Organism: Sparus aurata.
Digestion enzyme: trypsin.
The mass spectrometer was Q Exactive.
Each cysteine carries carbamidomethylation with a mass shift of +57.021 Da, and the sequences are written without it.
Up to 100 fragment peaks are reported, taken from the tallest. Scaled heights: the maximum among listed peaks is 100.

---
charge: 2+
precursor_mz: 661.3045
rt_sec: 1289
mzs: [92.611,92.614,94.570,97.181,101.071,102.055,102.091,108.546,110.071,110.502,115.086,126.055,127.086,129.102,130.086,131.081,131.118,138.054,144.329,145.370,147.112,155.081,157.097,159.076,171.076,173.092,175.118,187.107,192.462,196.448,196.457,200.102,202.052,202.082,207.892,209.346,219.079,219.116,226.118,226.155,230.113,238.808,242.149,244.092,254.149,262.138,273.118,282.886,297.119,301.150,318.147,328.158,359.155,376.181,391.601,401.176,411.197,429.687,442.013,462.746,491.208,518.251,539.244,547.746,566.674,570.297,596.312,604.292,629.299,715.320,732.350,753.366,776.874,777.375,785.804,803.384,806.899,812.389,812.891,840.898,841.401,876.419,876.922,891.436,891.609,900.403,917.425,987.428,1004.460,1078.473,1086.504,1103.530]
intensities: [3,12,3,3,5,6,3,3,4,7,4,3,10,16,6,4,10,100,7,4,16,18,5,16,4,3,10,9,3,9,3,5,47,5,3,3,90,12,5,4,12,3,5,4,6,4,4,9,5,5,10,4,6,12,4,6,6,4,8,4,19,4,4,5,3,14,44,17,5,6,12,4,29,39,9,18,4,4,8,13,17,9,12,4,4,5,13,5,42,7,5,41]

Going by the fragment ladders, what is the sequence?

The precursor appears at m/z 661.3045 with charge 2+; its neutral mass is 1320.594 Da.

The y series is read from the C-terminus and starts from water plus a proton (19.018):
y1 147.112: +128.094 = K
y2 262.138: +115.026 = D
y3 376.181: +114.043 = N
y4 491.208: +115.027 = D
y5 604.292: +113.084 = L/I
y6 732.350: +128.058 = Q
y7 803.384: +71.034 = A
y8 917.425: +114.041 = N
y9 1004.460: +87.035 = S
y10 1103.530: +99.070 = V
From the final y ion to the whole peptide (MH+): 218.07 = a mass that would fit A + M(+15.99), or M + S

b series read N-terminus first; origin at a proton (1.007):
b2 219.079: +218.072 = a mass that would fit A + M(+15.99), or M + S
b3 318.147: +99.068 = V

The steps fix [gap 218.072]VSNAQLDNDK, where a mass stands for residues that they leave open. L = Leu or Ile.

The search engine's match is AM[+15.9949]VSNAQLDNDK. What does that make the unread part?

- AM[+15.9949]: calculated 218.073, observed 218.072
Calculated mass 1320.598 Da; observed 1320.594 Da.

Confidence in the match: 99%
Fragment annotation:
101.071,Q immonium
129.102,y1-H2O+
130.086,y1-NH3+
147.112,y1+
155.081,b2-CH4SO+
219.079,b2+
254.149,b3-CH4SO+
262.138,y2+
273.118,int SNA
301.150,int VSN
318.147,b3+
359.155,y3-NH3+
376.181,y3+
401.176,int SNAQ
491.208,y4+
604.292,y5+
715.320,y6-NH3+
732.350,y6+
803.384,y7+
900.403,y8-NH3+
917.425,y8+
987.428,y9-NH3+
1004.460,y9+
1086.504,y10-NH3+
1103.530,y10+